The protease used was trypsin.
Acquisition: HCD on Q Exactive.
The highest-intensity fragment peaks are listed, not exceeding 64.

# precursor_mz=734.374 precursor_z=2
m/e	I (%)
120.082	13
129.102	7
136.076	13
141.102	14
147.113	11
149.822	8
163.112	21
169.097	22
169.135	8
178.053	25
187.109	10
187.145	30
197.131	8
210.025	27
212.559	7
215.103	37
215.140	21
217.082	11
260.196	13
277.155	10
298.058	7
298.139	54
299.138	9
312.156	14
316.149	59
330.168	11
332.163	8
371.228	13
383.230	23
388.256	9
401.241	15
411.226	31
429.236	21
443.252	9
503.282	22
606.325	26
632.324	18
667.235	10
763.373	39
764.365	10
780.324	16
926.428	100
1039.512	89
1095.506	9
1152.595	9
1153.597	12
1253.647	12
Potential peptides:
1) VDTIIYMEDQLK (confidence 99%)
Chemical formula: C65H106N14O22S
Theoretical neutral mass: 1466.7327 Da
Order taken from the database: V1-D2
Peak identities: {"926.43": "y7", "1039.51": "y8", "316.15": "b3", "298.14": "b3-18", "763.37": "y6", "215.10": "b2", "411.23": "b4-18", "187.15": "int. TI-28", "503.28": "y4", "429.24": "b4", "215.14": "int. TI", "632.32": "y5", "401.24": "a4", "312.16": "int. DTI-18", "260.20": "y2", "136.08": "Y immonium", "371.23": "y3-17", "1253.65": "y10", "1153.60": "y9 iso1", "330.17": "int. DTI", "147.11": "y1", "217.08": "int. DT", "277.16": "int. IY", "187.11": "a2", "388.26": "y3", "443.25": "int. DTII", "1152.60": "y9", "129.10": "y1-18"}